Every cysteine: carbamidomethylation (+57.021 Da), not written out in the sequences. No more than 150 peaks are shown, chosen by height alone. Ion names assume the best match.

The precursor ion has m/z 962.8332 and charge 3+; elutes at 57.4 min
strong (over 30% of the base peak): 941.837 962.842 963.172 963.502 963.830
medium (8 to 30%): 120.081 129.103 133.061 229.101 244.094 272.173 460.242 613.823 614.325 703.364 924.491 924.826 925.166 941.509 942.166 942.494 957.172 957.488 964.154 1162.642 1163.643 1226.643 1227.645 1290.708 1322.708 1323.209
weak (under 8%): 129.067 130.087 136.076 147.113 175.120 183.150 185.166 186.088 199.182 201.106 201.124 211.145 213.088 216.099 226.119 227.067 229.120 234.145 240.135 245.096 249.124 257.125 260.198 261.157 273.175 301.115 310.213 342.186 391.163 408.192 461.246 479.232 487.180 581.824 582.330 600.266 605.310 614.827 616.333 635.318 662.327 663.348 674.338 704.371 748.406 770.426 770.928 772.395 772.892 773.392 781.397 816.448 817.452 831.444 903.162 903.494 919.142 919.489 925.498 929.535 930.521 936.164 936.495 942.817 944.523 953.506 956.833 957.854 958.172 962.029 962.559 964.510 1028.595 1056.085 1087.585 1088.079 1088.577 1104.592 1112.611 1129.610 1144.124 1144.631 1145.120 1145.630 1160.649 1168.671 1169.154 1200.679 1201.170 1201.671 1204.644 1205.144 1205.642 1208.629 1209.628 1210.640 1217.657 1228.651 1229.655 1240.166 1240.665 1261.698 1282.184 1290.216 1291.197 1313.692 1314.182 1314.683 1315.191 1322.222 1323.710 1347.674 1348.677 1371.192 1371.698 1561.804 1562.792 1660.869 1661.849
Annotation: 120.081 imm. F, 129.103 y1-H2O, 130.087 y1-NH3, 136.076 imm. Y, 147.113 y1, 216.099 a2, 227.067 b2-NH3, 244.094 b2, 245.096 b2 M+1, 261.157 y2, 301.115 b3, 391.163 y3-NH3, 408.192 y3, 479.232 y4, 487.180 b5, 581.824 y10-CH4SO 2+, 582.330 y10-CH4SO 2+ M+1, 600.266 b6, 605.310 y10-NH3 2+, 613.823 y10 2+, 614.325 y10 2+ M+1, 614.827 y10 2+ M+2, 663.348 y11 2+, 674.338 b12 2+, 770.426 y13 2+, 770.928 y13 2+ M+1, 772.395 b14-H2O 2+, 772.892 b14-NH3 2+, 773.392 b14-NH3 2+ M+1, 781.397 b14 2+, 924.491 y24 3+, 924.826 y24 3+ M+1, 925.166 y24 3+ M+2, 925.498 y24 3+ M+3, 941.509 p-CH4SO 3+, 941.837 p-CH4SO 3+ M+1, 942.166 p-CH4SO 3+ M+2, 942.494 p-CH4SO 3+ M+3, 956.833 p-H2O 3+, 957.172 p-NH3 3+, 962.842 p 3+, 963.172 p 3+ M+1, 963.502 p 3+ M+2, 963.830 p 3+ M+3, 1087.585 y18 2+, 1088.079 y18 2+ M+1, 1088.577 y18 2+ M+2, 1129.610 y9, 1144.124 y19 2+, 1144.631 y19 2+ M+1, 1162.642 y10-CH4SO, 1163.643 y10-CH4SO M+1, 1168.671 y20-CH4SO 2+, 1200.679 y20 2+, 1204.644 b21 2+, 1205.144 b21 2+ M+1, 1205.642 b21 2+ M+2, 1209.628 y10-NH3, 1210.640 y10-NH3 M+1, 1226.643 y10, 1227.645 y10 M+1, 1228.651 y10 M+2, 1229.655 y10 M+3, 1240.166 b22 2+, 1240.665 b22 2+ M+1, 1290.216 y23-CH4SO 2+, 1290.708 y23-CH4SO 2+ M+1, 1313.692 b23 2+, 1314.182 b23 2+ M+1, 1314.683 b23 2+ M+2, 1315.191 b23 2+ M+3, 1322.222 y23 2+, 1347.674 b12, 1348.677 b12 M+1, 1561.804 b14, 1660.869 b15
ID: DQGGELLSLRYDLTVPFARYLAM[Oxidation]NK
How sure: 99%
Other candidates: n/a
Modified residues: oxidation on M23; Formula: C129H204N34O39S; Theoretical neutral mass: 2885.4746 Da; Precursor error: +1.1 ppm; Bond coverage: 14 of 24

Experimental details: The biological material was derived from Homo sapiens. Proteins were subjected to digestion with trypsin. The peptide ions were fragmented by HCD.